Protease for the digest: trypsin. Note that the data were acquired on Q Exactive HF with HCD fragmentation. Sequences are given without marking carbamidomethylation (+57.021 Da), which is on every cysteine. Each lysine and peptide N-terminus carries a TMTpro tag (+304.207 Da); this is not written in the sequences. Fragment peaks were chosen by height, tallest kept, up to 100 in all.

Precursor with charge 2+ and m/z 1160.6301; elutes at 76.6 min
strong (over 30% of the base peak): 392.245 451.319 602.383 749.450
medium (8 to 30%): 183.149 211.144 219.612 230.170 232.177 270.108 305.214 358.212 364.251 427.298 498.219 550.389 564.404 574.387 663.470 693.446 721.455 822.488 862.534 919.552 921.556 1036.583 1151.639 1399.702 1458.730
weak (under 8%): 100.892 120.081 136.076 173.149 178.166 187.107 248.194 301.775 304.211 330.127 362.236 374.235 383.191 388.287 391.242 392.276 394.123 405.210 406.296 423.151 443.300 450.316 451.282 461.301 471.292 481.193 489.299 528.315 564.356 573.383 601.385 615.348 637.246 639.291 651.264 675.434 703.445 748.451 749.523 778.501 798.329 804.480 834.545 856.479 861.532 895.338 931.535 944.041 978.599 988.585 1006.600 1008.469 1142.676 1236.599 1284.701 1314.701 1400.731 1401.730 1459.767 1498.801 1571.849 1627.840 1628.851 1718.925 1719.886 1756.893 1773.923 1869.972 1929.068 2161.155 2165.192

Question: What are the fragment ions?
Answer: y1 +K 451.319 | y2 +I 564.404 | y3 +E 693.446 | y4 +E 822.488 | y5 +V 921.556 | y6 +D 1036.583 | y10 1458.730 | b1 +S 392.245 | b2 +P 489.299 | b3 +I 602.383 | b4 +F 749.450 | b5 +L 862.534 | b6 +G 919.552 | b10 1399.702 | y3-H2O 675.434 | y4-H2O 804.480 | b2-H2O 471.292 | b7-H2O 988.585 | a1 364.251 | a2 461.301 | a3 574.387 | a4 721.455 | a5 834.545 | internal PI-CO 183.149 | internal PI 211.144 | internal DDV 330.127 | internal PIF 358.212 | internal YDD 394.123 | internal FLGS 405.210 | internal GSYD 423.151 | internal PIFLG 528.315 | internal PIFLGS 615.348 | F immonium 120.081 | Y immonium 136.076 | whole tag 305.214

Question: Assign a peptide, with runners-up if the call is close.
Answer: SPIFLGSYDDVEEIK, probability 99%